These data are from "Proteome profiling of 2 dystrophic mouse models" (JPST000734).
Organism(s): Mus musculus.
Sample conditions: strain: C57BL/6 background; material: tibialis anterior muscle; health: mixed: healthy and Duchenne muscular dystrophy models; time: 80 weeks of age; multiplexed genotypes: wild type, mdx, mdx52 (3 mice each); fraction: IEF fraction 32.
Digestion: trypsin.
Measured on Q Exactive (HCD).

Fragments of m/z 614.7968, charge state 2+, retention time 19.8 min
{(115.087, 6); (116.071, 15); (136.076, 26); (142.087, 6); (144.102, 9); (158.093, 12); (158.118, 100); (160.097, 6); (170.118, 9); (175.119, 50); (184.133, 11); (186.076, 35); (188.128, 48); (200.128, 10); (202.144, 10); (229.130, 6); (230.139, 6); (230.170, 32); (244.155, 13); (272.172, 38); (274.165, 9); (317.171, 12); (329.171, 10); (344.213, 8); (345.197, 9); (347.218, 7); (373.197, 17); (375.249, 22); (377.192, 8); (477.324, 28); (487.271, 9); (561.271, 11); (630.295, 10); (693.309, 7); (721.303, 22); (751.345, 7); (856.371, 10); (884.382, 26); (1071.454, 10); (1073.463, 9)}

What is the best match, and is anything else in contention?
1. (+229.16)-N(+0.98)SEC(+57.02)YVAR (confidence 0.95)

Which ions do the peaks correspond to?
y1 = 175.119, b1 = 345.197, b3 = 561.271, b4 = 721.303, y1-NH3 = 158.093, y2-NH3 = 229.130, a4 = 693.309, Imm-Y = 136.076, tag ion = 230.170

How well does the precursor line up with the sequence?
That is an error of +2.7 ppm, since the calculated m/z is 614.7951.

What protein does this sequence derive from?
Titin (Ttn, A2ASS6), residues 25300 to 25307.